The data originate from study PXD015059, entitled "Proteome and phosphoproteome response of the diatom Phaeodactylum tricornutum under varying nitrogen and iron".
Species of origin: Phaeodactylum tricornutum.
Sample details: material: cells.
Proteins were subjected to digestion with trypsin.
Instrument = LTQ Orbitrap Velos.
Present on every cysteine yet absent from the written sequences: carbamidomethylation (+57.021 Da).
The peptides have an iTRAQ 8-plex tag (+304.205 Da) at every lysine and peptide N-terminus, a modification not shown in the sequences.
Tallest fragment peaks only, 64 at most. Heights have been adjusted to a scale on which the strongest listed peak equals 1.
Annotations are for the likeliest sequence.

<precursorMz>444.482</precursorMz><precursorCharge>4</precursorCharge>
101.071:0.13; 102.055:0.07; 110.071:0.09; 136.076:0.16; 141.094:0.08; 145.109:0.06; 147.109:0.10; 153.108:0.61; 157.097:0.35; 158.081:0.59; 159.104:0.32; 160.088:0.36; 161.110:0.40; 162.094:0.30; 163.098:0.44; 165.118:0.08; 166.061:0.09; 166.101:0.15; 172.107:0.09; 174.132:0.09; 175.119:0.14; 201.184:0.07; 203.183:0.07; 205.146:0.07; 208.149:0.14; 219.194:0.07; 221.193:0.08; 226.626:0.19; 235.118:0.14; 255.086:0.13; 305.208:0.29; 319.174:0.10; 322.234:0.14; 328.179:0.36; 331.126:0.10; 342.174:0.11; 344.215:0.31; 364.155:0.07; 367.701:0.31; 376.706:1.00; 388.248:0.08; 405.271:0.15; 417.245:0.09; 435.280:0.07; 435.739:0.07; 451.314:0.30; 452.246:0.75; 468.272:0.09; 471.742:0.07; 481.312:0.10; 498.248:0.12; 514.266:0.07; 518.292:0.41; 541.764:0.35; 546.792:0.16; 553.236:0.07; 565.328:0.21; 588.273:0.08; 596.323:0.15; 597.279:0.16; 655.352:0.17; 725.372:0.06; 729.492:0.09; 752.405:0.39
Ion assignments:
- 101.071: Imm-Q
- 102.055: Imm-E
- 110.071: Imm-H
- 175.119: y1+
- 319.174: y5-H2O++
- 328.179: y5++
- 331.126: internal SGAD
- 367.701: y6-H2O++
- 376.706: y6++
- 417.245: y3+
- 452.246: b1+
- 498.248: y9++
- 518.292: y4+
- 541.764: y10++
- 565.328: b2+
- 597.279: y11-NH3++
- 655.352: y5+
- 752.405: y6+
Leading candidate: M[Oxidation]LQSGADPHTLER [secure, 99%]
Mods: oxidation on M1
Formula: C67[13C]7H123N22[15N]O25S
Calculated monoisotopic mass: 1773.8986 Da
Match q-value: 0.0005
Measured neutral mass: 1773.899 Da
Stretches of unproven order: G5-D7, L11-E12